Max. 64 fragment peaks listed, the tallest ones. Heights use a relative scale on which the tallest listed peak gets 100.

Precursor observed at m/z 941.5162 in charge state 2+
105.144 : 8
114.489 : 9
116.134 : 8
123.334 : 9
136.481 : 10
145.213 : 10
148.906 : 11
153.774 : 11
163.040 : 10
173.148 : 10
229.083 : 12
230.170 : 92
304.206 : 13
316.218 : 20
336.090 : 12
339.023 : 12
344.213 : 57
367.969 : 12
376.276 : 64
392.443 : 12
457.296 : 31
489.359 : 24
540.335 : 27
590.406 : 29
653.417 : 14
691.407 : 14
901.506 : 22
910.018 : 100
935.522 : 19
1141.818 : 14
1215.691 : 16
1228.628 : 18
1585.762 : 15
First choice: [+229.1629]-NLM[+15.9949]IETTEDTIK[+229.1629] (secure)
Modifications: a TMT 6/10/11-plex tag on the N-terminus, oxidation on M3 and a TMT 6/10/11-plex tag on K12 | Elemental formula: C75[13C]8H142N16[15N]2O28S | Theoretical neutral mass: 1881.0171 Da | Error: +0.4 ppm | Bonds covered: 6 of 11 | Protein: RNA-binding protein 47 (RBM47, Q9XSR3) | Location: 254-265 | Residues whose order the peaks leave open: M3-T6, T7-D9
Assignments: 230.170 -> whole tag, 316.218 -> a1, 344.213 -> b1, 376.276 -> y1, 457.296 -> b2, 489.359 -> y2, 540.335 -> b3-CH4SO, 590.406 -> y3, 653.417 -> b4-CH4SO, 935.522 -> y6, 1228.628 -> b9-CH4SO

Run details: Species: Canis lupus familiaris. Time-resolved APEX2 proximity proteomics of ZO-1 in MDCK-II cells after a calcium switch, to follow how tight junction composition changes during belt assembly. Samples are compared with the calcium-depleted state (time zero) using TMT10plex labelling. Sample details: strain: MDCK-II. Cleaved with trypsin. Analysis was carried out on Orbitrap Fusion Lumos.